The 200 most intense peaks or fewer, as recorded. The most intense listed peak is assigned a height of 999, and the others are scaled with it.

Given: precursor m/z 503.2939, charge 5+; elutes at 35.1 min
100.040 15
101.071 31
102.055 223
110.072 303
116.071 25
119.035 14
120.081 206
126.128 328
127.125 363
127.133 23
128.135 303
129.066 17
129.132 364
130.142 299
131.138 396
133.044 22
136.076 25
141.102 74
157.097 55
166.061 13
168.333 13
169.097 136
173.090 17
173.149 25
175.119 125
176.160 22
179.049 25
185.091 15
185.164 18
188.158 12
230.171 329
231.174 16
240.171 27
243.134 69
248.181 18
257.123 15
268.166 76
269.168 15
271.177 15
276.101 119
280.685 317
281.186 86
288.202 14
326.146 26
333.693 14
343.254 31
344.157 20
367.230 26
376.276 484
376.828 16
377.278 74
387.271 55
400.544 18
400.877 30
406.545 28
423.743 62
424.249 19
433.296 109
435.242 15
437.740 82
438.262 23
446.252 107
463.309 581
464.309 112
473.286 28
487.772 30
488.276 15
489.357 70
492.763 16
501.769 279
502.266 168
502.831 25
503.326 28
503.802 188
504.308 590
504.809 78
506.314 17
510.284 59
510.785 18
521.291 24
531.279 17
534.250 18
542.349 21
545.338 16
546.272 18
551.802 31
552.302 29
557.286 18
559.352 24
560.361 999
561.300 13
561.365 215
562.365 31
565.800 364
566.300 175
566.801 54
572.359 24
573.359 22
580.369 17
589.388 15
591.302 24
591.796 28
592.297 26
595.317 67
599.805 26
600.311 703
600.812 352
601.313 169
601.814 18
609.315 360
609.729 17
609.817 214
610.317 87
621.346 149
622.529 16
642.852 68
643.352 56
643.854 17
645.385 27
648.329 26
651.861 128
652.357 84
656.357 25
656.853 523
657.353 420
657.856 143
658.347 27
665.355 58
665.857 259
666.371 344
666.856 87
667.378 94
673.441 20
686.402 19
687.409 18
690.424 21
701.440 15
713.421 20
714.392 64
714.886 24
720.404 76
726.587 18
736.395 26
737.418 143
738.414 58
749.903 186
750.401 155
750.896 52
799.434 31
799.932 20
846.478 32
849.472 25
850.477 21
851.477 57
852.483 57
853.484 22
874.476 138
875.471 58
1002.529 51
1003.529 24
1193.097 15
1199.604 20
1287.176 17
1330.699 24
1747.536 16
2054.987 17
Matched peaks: 376.276: y1 | 463.309: y2 | 560.361: y3 | 280.685: y3^2+ | 673.441: y4 | 367.230: b1 | 438.262: b2 | 666.371: b4 | 333.693: b4^2+ | 737.418: b5 | 874.476: b6 | 437.740: b6^2+ | 1002.529: b7 | 565.800: b8^2+ | 609.315: b9^2+ | 406.545: b9^3+ | 1330.699: b10 | 665.857: b10^2+ | 714.392: b11^2+ | 749.903: b12^2+ | 799.434: b13^2+ | 542.349: y3-H2O | 492.763: b7-H2O^2+ | 557.286: b8-NH3^2+ | 1199.604: b9-H2O | 600.311: b9-H2O^2+ | 656.853: b10-H2O^2+ | 846.478: a6 | 141.102: PA-CO internal | 157.097: PS-CO internal | 169.097: PA internal | 185.091: PS internal | 243.134: LE internal | 257.123: QQ internal | 268.166: PAV internal | 326.146: QQS-H2O internal | 344.157: QQS internal | 101.071: Q immonium | 102.055: E immonium | 110.072: H immonium | 230.171: intact tag | 126.128: reporter ion | 127.125: reporter ion | 127.133: reporter ion | 128.135: reporter ion | 129.132: reporter ion | 130.142: reporter ion | 131.138: reporter ion | 231.174: intact tag isotope | 269.168: PAV internal isotope | 281.186: y3^2+ isotope | 377.278: y1 isotope | 464.309: y2 isotope | 561.365: y3 isotope | 562.365: y3 2nd isotope | 566.300: b8^2+ isotope | 566.801: b8^2+ 2nd isotope | 600.812: b9-H2O^2+ isotope | 601.313: b9-H2O^2+ 2nd isotope | 601.814: b9-H2O^2+ 3rd isotope | 609.817: b9^2+ isotope | 610.317: b9^2+ 2nd isotope | 657.353: b10-H2O^2+ isotope | 657.856: b10-H2O^2+ 2nd isotope | 667.378: b4 isotope | 738.414: b5 isotope | 750.401: b12^2+ isotope | 750.896: b12^2+ 2nd isotope | 799.932: b13^2+ isotope | 875.471: b6 isotope | 1003.529: b7 isotope
Proposed sequence: [TMT6plex]-HALDAHQQSIPAVLEIPSK[TMT6plex], very strong, 99%
Modifications: a TMT 6/10/11-plex tag on the N-terminus and a TMT 6/10/11-plex tag on K19
Elemental formula: C107[13C]8H188N28[15N]2O32
Monoisotopic mass: 2511.4215 Da
Error: +4.6 ppm
Explained intensity: 72%
Order not shown by the fragments: L3-D4, L14-E15

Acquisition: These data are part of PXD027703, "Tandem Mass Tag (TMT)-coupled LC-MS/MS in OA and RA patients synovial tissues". Sample source (organism): Homo sapiens. Sample details: run type: fraction series; material: synovial tissue; mixed groups: rheumatoid arthritis pools and osteoarthritis pools; extract: high pH reversed-phase peptide fraction. The sample was digested using trypsin. Spectra were acquired by HCD fragmentation; the instrument was Q Exactive.